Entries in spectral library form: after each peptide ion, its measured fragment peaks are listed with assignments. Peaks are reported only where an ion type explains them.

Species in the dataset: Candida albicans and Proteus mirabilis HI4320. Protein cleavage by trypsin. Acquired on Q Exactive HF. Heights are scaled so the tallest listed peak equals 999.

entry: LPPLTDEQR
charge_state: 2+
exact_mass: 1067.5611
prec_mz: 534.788
mass_to_charge: [158.092, 175.119, 183.149, 211.143, 286.151, 303.176, 432.219, 648.295, 761.375, 858.431]
int: [107, 515, 598, 238, 159, 358, 204, 272, 134, 999]
label: ["y(1)-NH3", "y(1)", "a(2)", "b(2)", "y(2)-NH3", "y(2)", "y(3)", "y(5)", "y(6)", "y(7)"]
Probability correct: 0.99

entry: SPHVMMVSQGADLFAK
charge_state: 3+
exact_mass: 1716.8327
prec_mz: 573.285
mass_to_charge: [120.081, 129.103, 130.086, 147.113, 201.123, 218.150, 244.093, 304.141, 322.151, 365.219, 368.178, 421.220, 478.301, 552.262, 683.294, 721.391]
int: [724, 999, 726, 947, 688, 478, 275, 428, 314, 406, 213, 393, 288, 484, 481, 556]
label: ["immonium F", "y(1)-H2O", "y(1)-NH3", "y(1)", "y(2)-NH3", "y(2)", "internal-GAD", "b(3)-H2O", "b(3)", "y(3)", "internal-HVM", "b(4)", "y(4)", "b(5)", "b(6)", "y(7)"]
Probability correct: 0.99

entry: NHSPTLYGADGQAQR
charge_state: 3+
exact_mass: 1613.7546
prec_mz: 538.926
mass_to_charge: [129.066, 136.075, 158.092, 173.055, 175.119, 186.087, 193.096, 200.102, 221.091, 235.083, 252.109, 269.123, 286.150, 301.114, 303.177, 321.130, 322.113, 339.140, 357.186, 374.214, 485.248, 502.273, 519.230, 537.238, 542.268, 559.294, 622.329, 632.311, 650.325, 657.290, 674.321, 745.357, 784.367, 785.354, 802.379, 965.434]
int: [59, 999, 27, 21, 140, 35, 22, 33, 55, 108, 310, 28, 61, 32, 46, 41, 70, 215, 25, 123, 24, 34, 87, 78, 29, 315, 20, 86, 100, 20, 190, 68, 28, 27, 209, 35]
label: ["internal-GA", "immonium Y", "y(1)-NH3", "internal-DG", "y(1)", "internal-GQ", "internal-YG-CO", "internal-QA", "internal-YG", "b(2)-NH3", "b(2)", "b(5)++", "y(2)-NH3", "internal-DGQ", "y(2)", "b(3)-H2O", "b(3)-NH3", "b(3)", "y(3)-NH3", "y(3)", "y(4)-NH3", "y(4)", "b(5)-H2O", "b(5)", "y(5)-NH3", "y(5)", "a(6)", "b(6)-H2O", "b(6)", "y(6)-NH3", "y(6)", "y(7)", "y(8)-H2O", "y(8)-NH3", "y(8)", "y(9)"]
Probability correct: 0.99